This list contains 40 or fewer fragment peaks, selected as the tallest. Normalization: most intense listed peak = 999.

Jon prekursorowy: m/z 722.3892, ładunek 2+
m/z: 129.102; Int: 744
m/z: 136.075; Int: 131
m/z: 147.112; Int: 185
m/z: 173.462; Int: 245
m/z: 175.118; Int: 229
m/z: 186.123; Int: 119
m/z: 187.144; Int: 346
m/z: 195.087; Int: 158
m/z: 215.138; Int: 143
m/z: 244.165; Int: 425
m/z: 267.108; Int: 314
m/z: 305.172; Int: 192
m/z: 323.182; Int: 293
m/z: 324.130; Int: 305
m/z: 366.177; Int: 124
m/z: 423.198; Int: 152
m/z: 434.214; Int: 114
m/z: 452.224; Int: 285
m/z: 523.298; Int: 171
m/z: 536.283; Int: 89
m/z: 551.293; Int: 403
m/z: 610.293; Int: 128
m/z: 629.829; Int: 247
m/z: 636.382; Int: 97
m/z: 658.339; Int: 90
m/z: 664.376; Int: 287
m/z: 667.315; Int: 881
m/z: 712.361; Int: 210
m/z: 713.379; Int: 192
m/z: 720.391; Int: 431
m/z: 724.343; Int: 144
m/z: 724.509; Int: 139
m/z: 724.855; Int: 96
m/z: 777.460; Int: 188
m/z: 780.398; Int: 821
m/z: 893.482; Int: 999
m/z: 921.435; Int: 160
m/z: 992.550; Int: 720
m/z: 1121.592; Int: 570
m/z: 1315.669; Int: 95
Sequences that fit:
1) KGHEVIIGGGTYGR (prob. 0.99)
Modified residues: none
Molecular formula: C63H102N20O19
Monoisotopic mass: 1442.7630 Da
Bonds covered: 9 of 13
Measured neutral mass: 1442.764 Da
Labelled peaks:
m/z: 129.102; Int: 744 ?
m/z: 136.075; Int: 131 Imm-Y
m/z: 147.112; Int: 185 ?
m/z: 173.462; Int: 245 ?
m/z: 175.118; Int: 229 y1
m/z: 186.123; Int: 119 b2
m/z: 187.144; Int: 346 ?
m/z: 195.087; Int: 158 int(GH)
m/z: 215.138; Int: 143 ?
m/z: 244.165; Int: 425 ?
m/z: 267.108; Int: 314 int(HE)
m/z: 305.172; Int: 192 b3-H2O
m/z: 323.182; Int: 293 b3
m/z: 324.130; Int: 305 int(GHE)
m/z: 366.177; Int: 124 int(HEV)
m/z: 423.198; Int: 152 int(GHEV)
m/z: 434.214; Int: 114 b4-H2O
m/z: 452.224; Int: 285 b4
m/z: 523.298; Int: 171 a5
m/z: 536.283; Int: 89 ?
m/z: 551.293; Int: 403 b5
m/z: 610.293; Int: 128 y6
m/z: 629.829; Int: 247 y12++
m/z: 636.382; Int: 97 a6
m/z: 658.339; Int: 90 y13++
m/z: 664.376; Int: 287 b6
m/z: 667.315; Int: 881 y7
m/z: 712.361; Int: 210 ?
m/z: 713.379; Int: 192 precursor-H2O++
m/z: 720.391; Int: 431 ?
m/z: 724.343; Int: 144 ?
m/z: 724.509; Int: 139 ?
m/z: 724.855; Int: 96 ?
m/z: 777.460; Int: 188 b7
m/z: 780.398; Int: 821 y8
m/z: 893.482; Int: 999 y9
m/z: 921.435; Int: 160 ?
m/z: 992.550; Int: 720 y10
m/z: 1121.592; Int: 570 y11
m/z: 1315.669; Int: 95 y13

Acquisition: The peptides result from digestion with trypsin. Run on Orbitrap Fusion, fragmented with HCD.